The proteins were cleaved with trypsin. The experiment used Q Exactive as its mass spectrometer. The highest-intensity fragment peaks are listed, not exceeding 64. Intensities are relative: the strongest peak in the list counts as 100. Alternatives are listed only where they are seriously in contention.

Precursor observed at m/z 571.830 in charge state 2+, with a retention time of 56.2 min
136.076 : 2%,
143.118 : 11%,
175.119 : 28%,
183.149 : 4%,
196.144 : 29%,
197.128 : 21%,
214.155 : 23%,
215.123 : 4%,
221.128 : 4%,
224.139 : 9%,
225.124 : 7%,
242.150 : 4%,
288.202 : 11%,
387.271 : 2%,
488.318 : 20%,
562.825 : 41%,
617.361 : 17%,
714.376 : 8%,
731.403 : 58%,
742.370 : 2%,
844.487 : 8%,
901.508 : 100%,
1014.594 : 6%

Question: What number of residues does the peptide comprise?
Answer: A total of 10 residues.

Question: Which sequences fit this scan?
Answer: QLGLNETVLR
Confidence: 99%
Next best: none found

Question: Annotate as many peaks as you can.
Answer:
- y1, 175.119
- a2, 214.155
- b2-H2O, 224.139
- b2-NH3, 225.124
- b2, 242.150
- y2, 288.202
- y3, 387.271
- y4, 488.318
- precursor-H2O++, 562.825
- y5, 617.361
- y6-NH3, 714.376
- y6, 731.403
- y7, 844.487
- y8, 901.508
- y9, 1014.594

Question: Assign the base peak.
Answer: What appears at m/z 901.508 is y8, namely the last 8 residues (GLNETVLR), charge 1+.

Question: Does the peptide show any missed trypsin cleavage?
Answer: The peptide contains none.

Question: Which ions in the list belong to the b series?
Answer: b2.